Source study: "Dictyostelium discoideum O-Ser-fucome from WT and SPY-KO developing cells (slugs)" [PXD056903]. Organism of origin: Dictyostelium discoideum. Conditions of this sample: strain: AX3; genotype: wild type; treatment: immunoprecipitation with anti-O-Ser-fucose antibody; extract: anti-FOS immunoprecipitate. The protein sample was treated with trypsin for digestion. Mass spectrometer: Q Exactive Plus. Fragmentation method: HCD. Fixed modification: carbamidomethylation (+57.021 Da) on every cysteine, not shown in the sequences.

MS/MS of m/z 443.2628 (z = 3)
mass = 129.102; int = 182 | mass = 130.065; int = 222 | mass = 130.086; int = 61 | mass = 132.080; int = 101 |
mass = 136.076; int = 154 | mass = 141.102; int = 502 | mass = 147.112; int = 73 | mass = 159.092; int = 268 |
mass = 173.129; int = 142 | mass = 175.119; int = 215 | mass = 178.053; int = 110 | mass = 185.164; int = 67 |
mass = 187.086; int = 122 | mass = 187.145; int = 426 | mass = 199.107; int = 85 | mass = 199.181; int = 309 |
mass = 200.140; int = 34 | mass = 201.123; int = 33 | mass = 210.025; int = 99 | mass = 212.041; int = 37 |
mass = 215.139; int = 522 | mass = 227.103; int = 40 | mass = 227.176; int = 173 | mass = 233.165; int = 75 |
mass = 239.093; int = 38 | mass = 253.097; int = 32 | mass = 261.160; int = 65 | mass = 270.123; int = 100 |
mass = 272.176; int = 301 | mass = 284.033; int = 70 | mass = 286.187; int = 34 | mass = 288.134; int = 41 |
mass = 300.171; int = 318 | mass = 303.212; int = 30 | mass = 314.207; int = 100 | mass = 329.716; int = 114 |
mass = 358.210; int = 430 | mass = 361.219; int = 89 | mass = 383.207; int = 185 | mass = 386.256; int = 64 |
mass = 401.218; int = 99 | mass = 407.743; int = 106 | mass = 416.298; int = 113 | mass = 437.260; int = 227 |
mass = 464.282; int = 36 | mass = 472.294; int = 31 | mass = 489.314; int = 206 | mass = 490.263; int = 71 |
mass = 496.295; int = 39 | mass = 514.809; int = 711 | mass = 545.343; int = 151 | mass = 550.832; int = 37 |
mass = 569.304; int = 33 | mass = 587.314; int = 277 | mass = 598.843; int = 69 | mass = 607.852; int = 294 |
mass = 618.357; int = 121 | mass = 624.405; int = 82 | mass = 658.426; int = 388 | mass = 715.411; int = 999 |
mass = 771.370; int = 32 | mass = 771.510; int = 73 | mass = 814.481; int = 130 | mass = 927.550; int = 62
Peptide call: IWTLVPESVRK
Assignment confidence: 99%
Lower-ranked matches: n/a
Calculated monoisotopic mass: 1326.7660 Da; Bonds covered: 9 of 10; Organism: Dictyostelium discoideum; Measured neutral mass: 1326.767 Da; Order taken from the database: S8-V9
Marked peaks:
* 147.112 = y1
* 303.212 = y2
* 489.314 = y4
* 618.357 = y5
* 715.411 = y6
* 358.210 = y6^2+
* 814.481 = y7
* 407.743 = y7^2+
* 927.550 = y8
* 464.282 = y8^2+
* 514.809 = y9^2+
* 607.852 = y10^2+
* 300.171 = b2
* 401.218 = b3
* 129.102 = y1-18
* 130.086 = y1-17
* 286.187 = y2-17
* 472.294 = y4-17
* 598.843 = y10-18^2+
* 383.207 = b3-18
* 496.295 = b4-18
* 272.176 = a2
* 437.260 = precursor-18^3+
* 187.145 = TL-28 internal
* 199.107 = PE-28 internal
* 215.139 = TL internal
* 227.103 = PE internal
* 270.123 = WT-18 internal
* 288.134 = WT internal
* 314.207 = TLV internal
* 569.304 = PESVR internal
* 159.092 = W immonium